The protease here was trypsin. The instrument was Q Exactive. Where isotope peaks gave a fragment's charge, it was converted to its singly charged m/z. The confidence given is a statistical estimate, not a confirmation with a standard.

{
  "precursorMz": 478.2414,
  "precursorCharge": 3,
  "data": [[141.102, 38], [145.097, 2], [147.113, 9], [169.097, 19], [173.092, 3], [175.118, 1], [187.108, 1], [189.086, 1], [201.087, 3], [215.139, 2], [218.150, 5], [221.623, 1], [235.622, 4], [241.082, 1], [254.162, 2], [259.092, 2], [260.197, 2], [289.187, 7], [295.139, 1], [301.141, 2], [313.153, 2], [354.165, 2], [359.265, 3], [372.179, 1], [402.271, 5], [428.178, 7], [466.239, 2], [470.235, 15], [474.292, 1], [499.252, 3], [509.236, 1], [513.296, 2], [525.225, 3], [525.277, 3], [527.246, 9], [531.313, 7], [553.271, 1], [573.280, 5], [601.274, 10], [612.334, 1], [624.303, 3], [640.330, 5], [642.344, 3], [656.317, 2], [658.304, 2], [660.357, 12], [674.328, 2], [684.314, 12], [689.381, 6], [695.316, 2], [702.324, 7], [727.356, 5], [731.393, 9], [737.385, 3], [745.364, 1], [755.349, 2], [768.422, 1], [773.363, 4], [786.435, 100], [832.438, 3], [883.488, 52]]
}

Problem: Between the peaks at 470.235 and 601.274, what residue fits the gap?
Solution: For a gap of 131.039, the match is methionine (M), with residue mass 131.040.

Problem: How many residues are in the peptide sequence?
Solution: 13 amino acid residues.

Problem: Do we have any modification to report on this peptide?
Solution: None.

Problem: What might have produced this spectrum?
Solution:
1) PRSEMTAEELAAK (0.99)

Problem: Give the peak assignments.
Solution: 147.113 [y1], 218.150 [y2], 289.187 [y3], 145.097 [y3^2], 402.271 [y4], 531.313 [y5], 660.357 [y6], 731.393 [y7], 832.438 [y8], 254.162 [b2], 470.235 [b4], 235.622 [b4^2], 601.274 [b5], 301.141 [b5^2], 702.324 [b6], 773.363 [b7], 642.344 [y6-18], 684.314 [b6-18], 755.349 [b7-18], 573.280 [a5], 674.328 [a6], 745.364 [a7], 354.165 [int. EEL-18], 372.179 [int. EEL]